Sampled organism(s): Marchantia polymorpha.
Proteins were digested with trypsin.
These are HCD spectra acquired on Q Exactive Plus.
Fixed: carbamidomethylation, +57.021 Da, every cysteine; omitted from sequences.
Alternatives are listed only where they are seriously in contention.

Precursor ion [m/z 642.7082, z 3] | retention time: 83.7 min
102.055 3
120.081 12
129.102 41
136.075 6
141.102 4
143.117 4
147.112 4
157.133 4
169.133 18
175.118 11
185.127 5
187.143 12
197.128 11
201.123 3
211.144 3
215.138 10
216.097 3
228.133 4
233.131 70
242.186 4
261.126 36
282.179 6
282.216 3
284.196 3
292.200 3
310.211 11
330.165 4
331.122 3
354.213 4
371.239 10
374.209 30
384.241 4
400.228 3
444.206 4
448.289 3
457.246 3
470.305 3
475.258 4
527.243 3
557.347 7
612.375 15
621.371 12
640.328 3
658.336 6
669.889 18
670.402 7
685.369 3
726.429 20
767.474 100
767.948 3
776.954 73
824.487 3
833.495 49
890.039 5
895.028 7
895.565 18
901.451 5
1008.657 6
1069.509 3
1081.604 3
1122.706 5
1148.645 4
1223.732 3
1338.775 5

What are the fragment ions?
- 175.118: y(1) +R
- 371.239: y(3) +PV
- 470.305: y(4) +V
- 767.474: y(7) +PLS
- 384.241: y(7)²⁺
- 895.565: y(8) +K
- 448.289: y(8)²⁺
- 1008.657: y(9) +L
- 1122.706: y(10) +N
- 1223.732: y(11) +T
- 612.375: y(11)²⁺
- 1338.775: y(12) +D
- 669.889: y(12)²⁺
- 726.429: y(13)²⁺ +L
- 776.954: y(14)²⁺ +T
- 833.495: y(15)²⁺ +I
- 890.039: y(16)²⁺ +L
- 261.126: b(2) +M[Oxidation]L
- 374.209: b(3) +I
- 475.258: b(4) +T
- 354.213: y(3)-NH3
- 767.948: y(14)-H2O²⁺
- 824.487: y(15)-H2O²⁺
- 197.128: b(2)-CH4SO
- 310.211: b(3)-CH4SO
- 457.246: b(4)-H2O
- 233.131: a(2)
- 621.371: parent-CH4SO³⁺
- 187.143: int(IT-CO)
- 201.123: int(LS)
- 211.144: int(PL)
- 215.138: int(IT)
- 216.097: int(TN)
- 228.133: int(NL)
- 242.186: int(LK)
- 330.165: int(TLD)
- 331.122: int(DTN)
- 444.206: int(LDTN)

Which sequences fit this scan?
M[Oxidation]LITLDTNLKPLSVPVR
Assignment confidence: 0.99
Alternative assignments: -

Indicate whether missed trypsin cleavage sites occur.
No site was missed.